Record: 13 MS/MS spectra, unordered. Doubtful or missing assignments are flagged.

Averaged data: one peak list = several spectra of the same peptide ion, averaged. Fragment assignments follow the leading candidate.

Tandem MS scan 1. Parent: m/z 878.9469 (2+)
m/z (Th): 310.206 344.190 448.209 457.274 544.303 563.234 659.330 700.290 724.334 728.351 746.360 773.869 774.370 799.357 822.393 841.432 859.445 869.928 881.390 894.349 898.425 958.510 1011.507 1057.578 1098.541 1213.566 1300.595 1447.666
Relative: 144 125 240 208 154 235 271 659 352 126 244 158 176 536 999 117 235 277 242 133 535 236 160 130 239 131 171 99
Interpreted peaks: y4 = 448.209 | y5 = 563.234 | y6 = 700.290 | y7 = 799.357 | y8 = 898.425 | y9 = 1011.507 | y10 = 1098.541 | y11 = 1213.566 | y12 = 1300.595 | y13 = 1447.666 | y13^2 = 724.334 | y14^2 = 773.869 | y15^2 = 822.393 | b3 = 310.206 | b4 = 457.274 | b5 = 544.303 | b6 = 659.330 | b7 = 746.360 | b8 = 859.445 | b9 = 958.510 | b10 = 1057.578 | y8-17 = 881.390 | b7-18 = 728.351 | b8-18 = 841.432 | precursor-18^2 = 869.928 | int PVF = 344.190 | y14^2 M+1 = 774.370
Sequence: IPVFSDSIVVHDSEGR [almost certain]
Intensity explained: 98%
Cleavages seen: 12 of 15
Order not fixed by the main ion series: S13-R16

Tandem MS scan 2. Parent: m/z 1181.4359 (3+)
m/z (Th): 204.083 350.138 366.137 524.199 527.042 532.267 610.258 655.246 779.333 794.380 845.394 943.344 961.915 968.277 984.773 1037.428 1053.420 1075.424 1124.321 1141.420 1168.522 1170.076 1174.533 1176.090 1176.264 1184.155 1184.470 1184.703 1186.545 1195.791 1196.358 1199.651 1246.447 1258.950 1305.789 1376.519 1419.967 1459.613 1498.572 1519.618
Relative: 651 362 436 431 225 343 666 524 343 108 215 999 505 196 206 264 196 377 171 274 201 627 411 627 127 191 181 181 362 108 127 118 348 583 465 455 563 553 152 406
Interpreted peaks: y4 = 532.267 | y6 = 779.333 | y8 = 1053.420 | b12 = 1498.572
Sequence: LDHNEVYC(+57.02)GSC(+57.02)YGAEESDDQC(+57.02)C(+57.02)NSC(+57.02)EEVR [about even]

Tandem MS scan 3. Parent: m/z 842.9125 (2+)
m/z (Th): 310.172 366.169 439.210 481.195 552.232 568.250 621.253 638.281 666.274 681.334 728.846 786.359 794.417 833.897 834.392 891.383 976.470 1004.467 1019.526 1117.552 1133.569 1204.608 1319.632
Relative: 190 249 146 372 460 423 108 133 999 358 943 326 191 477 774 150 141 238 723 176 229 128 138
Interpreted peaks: y2 = 310.172 | y3 = 439.210 | y4 = 568.250 | y5 = 681.334 | y6 = 794.417 | y8 = 1019.526 | y9 = 1133.569 | y10 = 1204.608 | y11 = 1319.632 | y12^2 = 728.846 | y13^2 = 786.359 | b3 = 366.169 | b4 = 481.195 | b5 = 552.232 | b6 = 666.274 | b8 = 891.383 | b9 = 1004.467 | b10 = 1117.552 | a6 = 638.281 | a9 = 976.470 | precursor-18^2 = 833.897 | precursor-17^2 = 834.392
Sequence: IDHDANPQLIEEYK [almost certain]
Intensity explained: 99%
Cleavages seen: 11 of 13
Order not fixed by the main ion series: P7-Q8, Y13-K14

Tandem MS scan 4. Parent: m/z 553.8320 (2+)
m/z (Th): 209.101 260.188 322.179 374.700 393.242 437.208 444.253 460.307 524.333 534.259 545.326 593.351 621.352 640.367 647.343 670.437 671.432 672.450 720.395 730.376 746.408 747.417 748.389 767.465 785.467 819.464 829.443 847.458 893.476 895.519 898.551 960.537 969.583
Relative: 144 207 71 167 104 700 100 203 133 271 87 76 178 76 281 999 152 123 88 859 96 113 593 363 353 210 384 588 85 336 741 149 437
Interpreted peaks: y4 = 460.307 | y6 = 670.437 | y7 = 785.467 | y7^2 = 393.242 | y8 = 898.551 | y9 = 969.583 | b2 = 209.101 | b3 = 322.179 | b4 = 437.208 | b5 = 534.259 | b6 = 647.343 | b7 = 748.389 | b7^2 = 374.700 | b8 = 847.458 | b9 = 960.537 | y7-18 = 767.465 | b7-18 = 730.376 | b8-18 = 829.443 | a7 = 720.395 | a8 = 819.464 | int PLTVL = 524.333 | y6 M+1 = 671.432
Sequence: HALDPLTVLK [almost certain]
Intensity explained: 84%
Cleavages seen: 9 of 9
Order not fixed by the main ion series: none

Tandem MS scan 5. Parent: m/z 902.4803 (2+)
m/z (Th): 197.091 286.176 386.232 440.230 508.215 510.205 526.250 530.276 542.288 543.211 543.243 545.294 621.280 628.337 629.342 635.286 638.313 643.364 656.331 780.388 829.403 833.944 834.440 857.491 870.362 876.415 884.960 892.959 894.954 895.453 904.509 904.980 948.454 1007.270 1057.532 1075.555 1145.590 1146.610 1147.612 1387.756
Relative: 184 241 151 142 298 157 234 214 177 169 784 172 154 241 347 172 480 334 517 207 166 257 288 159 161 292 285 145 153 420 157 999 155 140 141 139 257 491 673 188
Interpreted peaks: y6 = 635.286 | y8 = 876.415 | y13 = 1387.756 | y16^2 = 833.944 | b5 = 530.276 | b6 = 643.364 | b8 = 857.491 | b16^2 = 829.403 | y16^2 M+1 = 834.440
Sequence: HHAALITLAQIAEGC(+57.02)AK [almost certain]
Intensity explained: 19%
Cleavages seen: 8 of 16
Order not fixed by the main ion series: H2-A4, T7-L8, Q10-I11, A12-A16

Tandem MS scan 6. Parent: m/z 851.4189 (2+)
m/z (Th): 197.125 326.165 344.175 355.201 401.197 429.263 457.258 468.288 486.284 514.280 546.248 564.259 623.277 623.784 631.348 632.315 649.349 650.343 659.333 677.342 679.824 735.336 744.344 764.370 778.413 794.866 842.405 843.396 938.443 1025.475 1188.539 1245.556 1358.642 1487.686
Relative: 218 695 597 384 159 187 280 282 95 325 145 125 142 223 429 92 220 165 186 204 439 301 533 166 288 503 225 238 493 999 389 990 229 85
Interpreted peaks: y3 = 355.201 | y4 = 468.288 | y5 = 631.348 | y6 = 778.413 | y7 = 938.443 | y8 = 1025.475 | y9 = 1188.539 | y10 = 1245.556 | y10^2 = 623.277 | y11 = 1358.642 | y11^2 = 679.824 | y12 = 1487.686 | y12^2 = 744.344 | y13^2 = 794.866 | b3 = 344.175 | b4 = 457.258 | b5 = 514.280 | b6 = 677.342 | b7 = 764.370 | y12-18^2 = 735.336 | b2-18 = 197.125 | b3-18 = 326.165 | b6-18 = 659.333 | a4 = 429.263 | a5 = 486.284 | a6 = 649.349 | precursor-18^2 = 842.405 | int TELG = 401.197 | a6 M+1 = 650.343
Sequence: ITELGYSC(+57.02)FYIHAK [almost certain]
Intensity explained: 93%
Cleavages seen: 11 of 13
Order not fixed by the main ion series: H12-K14

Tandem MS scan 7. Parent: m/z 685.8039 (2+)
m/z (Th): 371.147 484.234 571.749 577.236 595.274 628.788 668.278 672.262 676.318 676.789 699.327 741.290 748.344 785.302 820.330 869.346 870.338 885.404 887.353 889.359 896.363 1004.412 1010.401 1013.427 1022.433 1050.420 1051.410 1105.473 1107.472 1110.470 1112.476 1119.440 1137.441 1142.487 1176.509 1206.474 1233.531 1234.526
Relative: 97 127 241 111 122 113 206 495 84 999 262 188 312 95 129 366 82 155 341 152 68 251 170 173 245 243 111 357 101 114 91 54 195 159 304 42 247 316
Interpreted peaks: y4 = 484.234 | y6 = 699.327 | y9 = 1004.412 | y10 = 1105.473 | y11 = 1176.509 | y12 = 1233.531 | b7 = 672.262 | b9 = 887.353 | b10 = 1050.420 | b11 = 1137.441 | y5-17 = 595.274 | b8-18 = 741.290 | b8-18^2 = 371.147 | b9-18 = 869.346 | b9-17 = 870.338 | b11-18 = 1119.440 | b12-18 = 1206.474 | a10 = 1022.433 | precursor-18^2 = 676.789 | b10 M+1 = 1051.410 | y12 M+1 = 1234.526
Sequence: HGATSSMSQYSSK [almost certain]
Intensity explained: 69%
Cleavages seen: 8 of 12
Order not fixed by the main ion series: S5-M7, S8-Q9, S12-K13

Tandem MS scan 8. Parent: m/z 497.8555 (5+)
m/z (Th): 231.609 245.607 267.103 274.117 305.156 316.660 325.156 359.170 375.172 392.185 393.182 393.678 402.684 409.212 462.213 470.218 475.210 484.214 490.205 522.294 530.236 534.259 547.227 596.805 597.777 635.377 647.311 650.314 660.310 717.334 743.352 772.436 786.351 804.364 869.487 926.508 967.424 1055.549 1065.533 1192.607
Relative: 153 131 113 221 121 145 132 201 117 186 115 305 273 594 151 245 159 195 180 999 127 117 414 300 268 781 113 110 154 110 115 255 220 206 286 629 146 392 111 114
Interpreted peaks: y3 = 409.212 | y4 = 522.294 | y5 = 635.377 | y6 = 772.436 | y7 = 869.487 | y8 = 926.508 | y9 = 1055.549 | y10 = 1192.607 | y10^2 = 596.805 | b5 = 490.205 | b5^2 = 245.607 | b6 = 547.227 | b6^2 = 274.117 | b7 = 660.310 | b8 = 717.334 | b8^2 = 359.170 | b9 = 804.364 | b9^2 = 402.684 | b10 = 967.424 | b10^2 = 484.214 | b12^2 = 597.777 | b13^2 = 647.311 | y2-17 = 305.156 | y3-17 = 392.185 | b9-18 = 786.351 | b9-18^2 = 393.678 | b10-18^2 = 475.210 | a5 = 462.213 | int HE = 267.103
Sequence: HGTGHGIGSYLNVHEGPHLISFR [almost certain]
Intensity explained: 85%
Cleavages seen: 15 of 22
Order not fixed by the main ion series: H1-H5, L11-N12, S21-R23

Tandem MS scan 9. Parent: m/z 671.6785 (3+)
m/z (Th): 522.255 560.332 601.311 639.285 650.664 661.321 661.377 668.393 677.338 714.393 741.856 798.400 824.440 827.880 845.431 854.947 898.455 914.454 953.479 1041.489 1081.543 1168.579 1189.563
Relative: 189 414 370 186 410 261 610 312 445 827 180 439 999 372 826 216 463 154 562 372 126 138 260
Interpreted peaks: y5 = 560.332 | y6 = 661.377 | y7 = 824.440 | y8 = 953.479 | y9 = 1081.543 | b5 = 601.311 | b6 = 714.393 | b7 = 845.431 | b10 = 1189.563 | b14^2 = 827.880 | b8-18 = 914.454 | b9-17^2 = 522.255
Sequence: KETLELMSQEYTSNVIK [almost certain]
Intensity explained: 63%
Cleavages seen: 9 of 16
Order not fixed by the main ion series: K1-E5, S13-N14, V15-K17

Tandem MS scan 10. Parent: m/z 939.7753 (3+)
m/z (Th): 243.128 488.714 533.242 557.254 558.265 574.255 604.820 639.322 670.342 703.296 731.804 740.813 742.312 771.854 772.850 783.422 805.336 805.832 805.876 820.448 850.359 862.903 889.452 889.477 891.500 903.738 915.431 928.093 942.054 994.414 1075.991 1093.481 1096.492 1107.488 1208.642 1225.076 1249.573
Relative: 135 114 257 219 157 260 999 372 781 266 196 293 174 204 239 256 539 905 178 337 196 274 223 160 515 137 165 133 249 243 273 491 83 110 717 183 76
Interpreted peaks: y7 = 820.448 | y8 = 891.500 | y11 = 1208.642 | y11^2 = 604.820 | y15^2 = 805.876 | y17^2 = 862.903 | b5 = 574.255 | b6 = 703.296 | b7 = 850.359 | b9 = 994.414 | b10 = 1093.481 | b15^2 = 740.813 | b16^2 = 805.336 | b9-18^2 = 488.714 | b15-18^2 = 731.804 | b16^2 M+1 = 805.832
Sequence: HSYSVEFSGVGGSGEEPGYASQIAVFR [highly likely]
Intensity explained: 59%
Cleavages seen: 10 of 26
Order not fixed by the main ion series: H1-V5, S8-G9, S13-E15, P17-Y19, S21-R27

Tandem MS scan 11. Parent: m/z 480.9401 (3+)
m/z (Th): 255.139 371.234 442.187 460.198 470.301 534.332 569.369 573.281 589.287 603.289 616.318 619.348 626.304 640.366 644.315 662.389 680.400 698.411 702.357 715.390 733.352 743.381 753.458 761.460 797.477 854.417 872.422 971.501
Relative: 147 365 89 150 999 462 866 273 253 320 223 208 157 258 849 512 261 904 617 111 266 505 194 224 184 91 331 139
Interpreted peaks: y3 = 371.234 | y4 = 470.301 | y5 = 569.369 | y6 = 698.411 | y7 = 797.477 | b4 = 460.198 | b5 = 573.281 | b6 = 644.315 | b7 = 743.381 | b8 = 872.422 | b9 = 971.501 | y2-17 = 255.139 | y6-18 = 680.400 | b4-18 = 442.187 | b6-18 = 626.304 | b8-18 = 854.417 | a6 = 616.318 | a7 = 715.390
Sequence: KTDDLAVEVVVPR [almost certain]
Intensity explained: 67%
Cleavages seen: 7 of 12
Order not fixed by the main ion series: K1-D4, V11-R13

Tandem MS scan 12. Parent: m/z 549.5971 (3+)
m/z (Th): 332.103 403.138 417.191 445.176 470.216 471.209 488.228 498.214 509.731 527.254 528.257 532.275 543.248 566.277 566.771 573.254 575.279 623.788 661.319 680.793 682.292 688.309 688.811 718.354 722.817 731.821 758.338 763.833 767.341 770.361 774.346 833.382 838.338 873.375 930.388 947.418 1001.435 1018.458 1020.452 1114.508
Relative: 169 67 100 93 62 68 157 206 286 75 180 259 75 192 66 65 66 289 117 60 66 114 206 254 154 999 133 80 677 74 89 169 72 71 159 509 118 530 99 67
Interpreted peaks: y4 = 532.275 | y5 = 718.354 | y6 = 833.382 | y6^2 = 417.191 | y7 = 947.418 | y8 = 1018.458 | y8^2 = 509.731 | y9^2 = 566.277 | y10^2 = 623.788 | y11^2 = 688.309 | y12^2 = 731.821 | y13^2 = 767.341 | y7-17 = 930.388 | y8-17 = 1001.435 | y9-17 = 1114.508 | y12-18^2 = 722.817 | y13-18^2 = 758.338 | b5-18 = 498.214 | int SED = 332.103 | int ASED = 403.138 | y9^2 M+1 = 566.771
Sequence: LASEDLANDWDNKR [almost certain]
Intensity explained: 76%
Cleavages seen: 10 of 13
Order not fixed by the main ion series: D11-R14

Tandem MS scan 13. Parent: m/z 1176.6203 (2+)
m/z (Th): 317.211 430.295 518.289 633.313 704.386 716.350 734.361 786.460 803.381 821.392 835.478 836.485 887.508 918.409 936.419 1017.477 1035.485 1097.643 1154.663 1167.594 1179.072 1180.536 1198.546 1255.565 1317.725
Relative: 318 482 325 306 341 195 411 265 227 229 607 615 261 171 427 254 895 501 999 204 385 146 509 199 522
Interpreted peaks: y3 = 317.211 | y4 = 430.295 | y7 = 786.460 | y8 = 887.508 | y10 = 1097.643 | y11 = 1154.663 | y12 = 1317.725 | b5 = 518.289 | b6 = 633.313 | b7 = 734.361 | b8 = 821.392 | b9 = 936.419 | b10 = 1035.485 | b11 = 1198.546 | b12 = 1255.565 | b7-18 = 716.350 | b8-18 = 803.381 | b9-18 = 918.409 | b10-18 = 1017.477 | b11-18 = 1180.536 | precursor-18^2 = 1167.594
Sequence: GVTLFDTSDVYGPLTNEILLGK [almost certain]
Intensity explained: 80%
Cleavages seen: 12 of 21
Order not fixed by the main ion series: G1-F5, P13-L14, N16-I18, L20-K22

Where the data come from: The sample analysed here came from Zea mays. Fragmentation = CID.